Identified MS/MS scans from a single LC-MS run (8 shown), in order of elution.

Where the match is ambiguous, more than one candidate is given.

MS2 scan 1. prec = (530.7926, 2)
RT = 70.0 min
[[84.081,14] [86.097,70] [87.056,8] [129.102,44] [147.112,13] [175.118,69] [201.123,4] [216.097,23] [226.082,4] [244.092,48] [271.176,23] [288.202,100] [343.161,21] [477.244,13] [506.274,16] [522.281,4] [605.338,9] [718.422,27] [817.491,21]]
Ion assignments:
* 147.112 = y1
* 477.244 = y4
* 605.338 = y5
* 718.422 = y6
* 817.491 = y7
* 244.092 = b2
* 343.161 = b3
* 129.102 = y1-H2O
* 226.082 = b2-H2O
* 87.056 = a1
* 216.097 = a2
* 522.281 = prec-NH3^2+
* 84.081 = immonium K-NH3
* 86.097 = immonium L/I
Possible sequences:
1. NEVIKGWSK (0.99)
Matched intensity: 60%
Protein match: Citrate synthase (prpC, Q88KF5)
Taxon: Pseudomonas putida
Residues the ladder does not order: N1-E2, G6-S8

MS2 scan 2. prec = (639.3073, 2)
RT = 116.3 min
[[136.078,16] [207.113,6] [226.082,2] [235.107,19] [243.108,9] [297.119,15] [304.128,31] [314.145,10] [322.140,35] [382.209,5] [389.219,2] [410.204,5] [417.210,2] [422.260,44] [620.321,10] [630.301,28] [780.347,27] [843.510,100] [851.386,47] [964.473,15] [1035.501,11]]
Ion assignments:
* 620.321 = y6
* 780.347 = y7
* 851.386 = y8
* 964.473 = y9
* 1035.501 = y10
* 243.108 = b2
* 314.145 = b3
* 226.082 = b2-NH3
* 297.119 = b3-NH3
* 410.204 = b4-NH3
* 630.301 = prec-H2O^2+
Possible sequences:
1. QNALAC[+57.0215]AMATAR (0.90)
Matched intensity: 41%
Protein match: Glucans biosynthesis glucosyltransferase H (opgH, Q88D04)
Taxon: Pseudomonas putida
Residues the ladder does not order: Q1-N2, A7-R12

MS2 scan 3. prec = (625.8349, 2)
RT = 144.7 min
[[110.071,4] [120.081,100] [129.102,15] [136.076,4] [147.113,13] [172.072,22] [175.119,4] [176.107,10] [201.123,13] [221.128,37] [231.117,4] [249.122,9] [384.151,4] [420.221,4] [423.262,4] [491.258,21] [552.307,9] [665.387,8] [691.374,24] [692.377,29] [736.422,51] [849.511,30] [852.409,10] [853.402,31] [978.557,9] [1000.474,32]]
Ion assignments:
* 147.113 = y1
* 423.262 = y3
* 552.307 = y4
* 665.387 = y5
* 736.422 = y6
* 849.511 = y7
* 978.557 = y8
* 172.072 = b2
* 129.102 = y1-H2O
* 384.151 = b4-H2O
* 136.076 = immonium Y
Possible sequences:
1. GNTEIAIEYLK (0.99)
Matched intensity: 34%
Protein match: Sulfate ABC transporter (sbp-II, Q88CK9)
Taxon: Pseudomonas putida
Residues the ladder does not order: G1-N2, Y9-L10

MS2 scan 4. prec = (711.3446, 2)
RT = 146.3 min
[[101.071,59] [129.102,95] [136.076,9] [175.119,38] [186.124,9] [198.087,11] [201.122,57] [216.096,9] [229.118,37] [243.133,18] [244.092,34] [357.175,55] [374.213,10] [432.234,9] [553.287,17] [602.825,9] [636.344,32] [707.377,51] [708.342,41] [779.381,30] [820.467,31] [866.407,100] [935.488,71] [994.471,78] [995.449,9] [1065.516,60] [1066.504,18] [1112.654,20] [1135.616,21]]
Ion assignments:
* 175.119 = y1
* 432.234 = y3
* 708.342 = y5
* 779.381 = y6
* 866.407 = y7
* 994.471 = y8
* 1065.516 = y9
* 229.118 = b2
* 357.175 = b3
* 201.122 = a2
* 198.087 = int(QS-H2O)
* 216.096 = int(QS)
* 244.092 = int(DQ)
* 101.071 = immonium Q
Possible sequences:
1. IDQAQSAFEAWR (0.99)
Matched intensity: 60%
Protein match: aldehyde dehydrogenase (NAD(+)) (amaB, Q88CC3)
Taxon: Pseudomonas putida
Residues the ladder does not order: I1-D2, F8-E9, A10-W11

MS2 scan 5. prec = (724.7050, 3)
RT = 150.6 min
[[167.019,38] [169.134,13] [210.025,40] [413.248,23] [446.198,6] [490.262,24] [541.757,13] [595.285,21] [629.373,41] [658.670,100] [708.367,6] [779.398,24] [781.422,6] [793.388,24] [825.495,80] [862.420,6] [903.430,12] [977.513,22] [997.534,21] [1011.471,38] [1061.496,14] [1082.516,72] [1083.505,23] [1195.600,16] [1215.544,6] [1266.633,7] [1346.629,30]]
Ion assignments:
* 490.262 = y6
* 781.422 = y8
* 1011.471 = y10
* 1082.516 = y11
* 541.757 = y11^2+
* 1195.600 = y12
* 1266.633 = y13
* 658.670 = y20^3+
* 793.388 = b8
* 977.513 = b10
Possible sequences:
1. TPHGTDALLAIADDYKGGGATK (0.90)
Matched intensity: 44%
Protein match: Methionine synthase (metH, Q88KB5)
Taxon: Pseudomonas putida
Residues the ladder does not order: T1-P2, H3-L8, Y15-K16, G17-K22

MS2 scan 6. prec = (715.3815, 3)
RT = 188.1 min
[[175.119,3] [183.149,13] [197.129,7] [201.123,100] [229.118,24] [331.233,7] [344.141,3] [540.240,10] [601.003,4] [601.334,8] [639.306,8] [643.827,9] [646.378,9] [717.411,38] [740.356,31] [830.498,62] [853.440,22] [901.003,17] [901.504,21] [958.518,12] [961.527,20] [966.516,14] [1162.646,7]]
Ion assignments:
* 331.233 = y3
* 646.378 = y6
* 717.411 = y7
* 830.498 = y8
* 901.003 = y16^2+
* 601.003 = y16^3+
* 958.518 = y17^2+
* 229.118 = b2
* 344.141 = b3
* 201.123 = a2
* 601.334 = y16^3+ iso1
* 901.504 = y16^2+ iso1
Possible sequences:
1. DIDPDRFKNNVLALSDLAK (0.90)
Matched intensity: 68%
Protein match: Hydrolase (ycaC-I, Q88PY7)
Taxon: Pseudomonas putida
Residues the ladder does not order: D1-I2, P4-V11, L14-D16, L17-K19

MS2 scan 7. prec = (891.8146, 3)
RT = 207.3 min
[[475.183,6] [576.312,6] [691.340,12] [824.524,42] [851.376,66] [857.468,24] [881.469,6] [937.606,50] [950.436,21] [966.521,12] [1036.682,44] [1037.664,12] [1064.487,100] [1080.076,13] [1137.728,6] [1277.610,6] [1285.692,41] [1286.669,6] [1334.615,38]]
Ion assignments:
* 576.312 = y5
* 691.340 = y6
* 851.376 = y7
* 950.436 = y8
* 1064.487 = y9
* 1277.610 = y11
* 1334.615 = y12
* 824.524 = b8
* 937.606 = b9
* 1036.682 = b10
* 1137.728 = b11
Possible sequences:
1. ALLGKIDLIVTTTGNVNVC[+57.0215]DANMLK (0.90)
Matched intensity: 76%
Protein match: Adenosylhomocysteinase (ahcY, A5WA09)
Taxon: Pseudomonas putida
Residues the ladder does not order: A1-L8, N15-V16, A21-K25

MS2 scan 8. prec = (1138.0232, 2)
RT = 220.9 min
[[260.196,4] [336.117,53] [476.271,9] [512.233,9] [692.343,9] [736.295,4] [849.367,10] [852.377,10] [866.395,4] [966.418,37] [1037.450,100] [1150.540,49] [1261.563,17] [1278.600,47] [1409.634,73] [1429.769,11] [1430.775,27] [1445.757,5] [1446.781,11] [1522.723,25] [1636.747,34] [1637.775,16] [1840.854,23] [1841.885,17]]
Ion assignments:
* 260.196 = y2
* 476.271 = y4
* 692.343 = y6
* 852.377 = y7
* 966.418 = y8
* 1037.450 = y9
* 1150.540 = y10
* 1278.600 = y11
* 1409.634 = y12
* 1522.723 = y13
* 1636.747 = y14
* 1840.854 = y16
* 336.117 = b3
* 866.395 = b8
* 1261.563 = y11-NH3
* 736.295 = b7-NH3
* 849.367 = b8-NH3
Possible sequences:
1. GYDVGFNLMQIANC[+57.0215]SESEIK (0.99)
Matched intensity: 84%
Protein match: Aldolase/synthase (PP_1791, Q88LY5)
Taxon: Pseudomonas putida
Residues the ladder does not order: G1-D3, G5-F6, S15-E16, S17-E18, I19-K20

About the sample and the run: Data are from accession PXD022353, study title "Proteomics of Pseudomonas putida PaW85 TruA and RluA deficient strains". Source organism: Pseudomonas putida KT2440. Sample details: strain: PaW85 (KT2440 isogenic); material: whole cells; genotype: rluA deletion; medium: M9 glucose + casamino acids; time: mid-log phase. The proteins underwent trypsin digestion. What were the spectra measured on? LTQ Orbitrap XL.